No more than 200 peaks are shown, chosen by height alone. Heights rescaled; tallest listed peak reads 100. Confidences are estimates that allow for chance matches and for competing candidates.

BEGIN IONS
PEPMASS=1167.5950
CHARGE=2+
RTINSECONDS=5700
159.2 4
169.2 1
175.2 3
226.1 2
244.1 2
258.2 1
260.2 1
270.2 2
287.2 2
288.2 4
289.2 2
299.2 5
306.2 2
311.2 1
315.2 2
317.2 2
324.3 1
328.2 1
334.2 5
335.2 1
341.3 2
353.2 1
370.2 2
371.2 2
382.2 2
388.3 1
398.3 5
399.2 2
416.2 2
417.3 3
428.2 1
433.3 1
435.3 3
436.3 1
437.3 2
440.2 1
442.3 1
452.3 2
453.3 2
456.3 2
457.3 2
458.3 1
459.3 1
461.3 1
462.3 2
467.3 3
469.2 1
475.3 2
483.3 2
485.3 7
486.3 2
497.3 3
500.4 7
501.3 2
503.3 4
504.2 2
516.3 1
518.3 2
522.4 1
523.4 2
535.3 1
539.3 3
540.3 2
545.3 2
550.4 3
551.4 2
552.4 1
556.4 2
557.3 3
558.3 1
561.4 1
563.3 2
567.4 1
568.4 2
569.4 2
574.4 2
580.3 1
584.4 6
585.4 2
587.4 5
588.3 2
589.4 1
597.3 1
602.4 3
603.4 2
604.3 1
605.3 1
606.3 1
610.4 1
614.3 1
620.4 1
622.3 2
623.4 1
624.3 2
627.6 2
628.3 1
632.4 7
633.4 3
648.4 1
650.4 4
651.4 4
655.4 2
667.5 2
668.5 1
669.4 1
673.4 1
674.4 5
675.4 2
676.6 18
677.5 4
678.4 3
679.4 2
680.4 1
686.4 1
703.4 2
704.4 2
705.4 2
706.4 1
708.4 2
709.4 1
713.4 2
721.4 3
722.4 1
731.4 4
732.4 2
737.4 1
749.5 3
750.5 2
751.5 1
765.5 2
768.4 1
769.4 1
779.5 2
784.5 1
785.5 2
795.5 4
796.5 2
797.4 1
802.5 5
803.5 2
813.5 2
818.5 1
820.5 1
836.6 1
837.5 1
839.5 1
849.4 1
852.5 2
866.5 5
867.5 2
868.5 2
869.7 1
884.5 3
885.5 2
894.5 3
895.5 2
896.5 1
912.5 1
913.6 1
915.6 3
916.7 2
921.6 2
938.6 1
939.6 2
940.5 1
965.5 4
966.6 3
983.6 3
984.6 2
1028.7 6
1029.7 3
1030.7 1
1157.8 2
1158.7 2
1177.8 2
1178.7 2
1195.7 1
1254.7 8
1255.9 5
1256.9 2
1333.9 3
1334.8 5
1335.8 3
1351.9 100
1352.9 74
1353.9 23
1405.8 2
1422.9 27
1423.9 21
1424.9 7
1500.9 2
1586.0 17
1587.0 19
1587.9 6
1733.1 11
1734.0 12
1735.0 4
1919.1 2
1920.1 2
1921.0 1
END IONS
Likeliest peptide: VSGATWFYAPPELLQSSPVER, probability 0.99
Elemental formula: C108H160N26O32
Theoretical neutral mass: 2333.1692 Da
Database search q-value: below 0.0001
From protein: Protein kinase (TGME49_231070, S8F667)
Residues: 887-907
Observed mass: 2333.175 Da
Order not fixed by the main ion series: V1-T5, P18-E20
Peak annotations: y1 175.2; b5-H2O 398.3; b5-H2O M+1 399.2; b5 416.2; y4 500.4; y4 M+1 501.3; a6 574.4; b6-H2O 584.4; b6-H2O M+1 585.4; y5 587.4; y5 M+1 588.3; b6 602.4; y6 674.4; y6 M+1 675.4; y12^2 676.6; a7 721.4; b7-H2O 731.4; b7-H2O M+1 732.4; b7 749.5; y7 802.5; y7 M+1 803.5; a8 884.5; b8-H2O 894.5; b8-H2O M+1 895.5; y8 915.6; y8 M+1 916.7; b9-H2O 965.5; b9 983.6; b9 M+1 984.6; y9 1028.7; y9 M+1 1029.7; b11 1177.8; b11 M+1 1178.7; y11 1254.7; y11 M+1 1255.9; y12-H2O 1333.9; y12-NH3 1334.8; y12-NH3 M+1 1335.8; y12 1351.9; y12 M+1 1352.9; y13 1422.9; y13 M+1 1423.9; y14 1586.0; y14 M+1 1587.0; y15 1733.1; y15 M+1 1734.0

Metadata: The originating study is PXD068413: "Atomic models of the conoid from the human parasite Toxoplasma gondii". Material from Toxoplasma gondii was analysed. Cleaved with trypsin. Data were collected on Orbitrap Eclipse. MS2 resolution: low (0.5 m/z tolerance).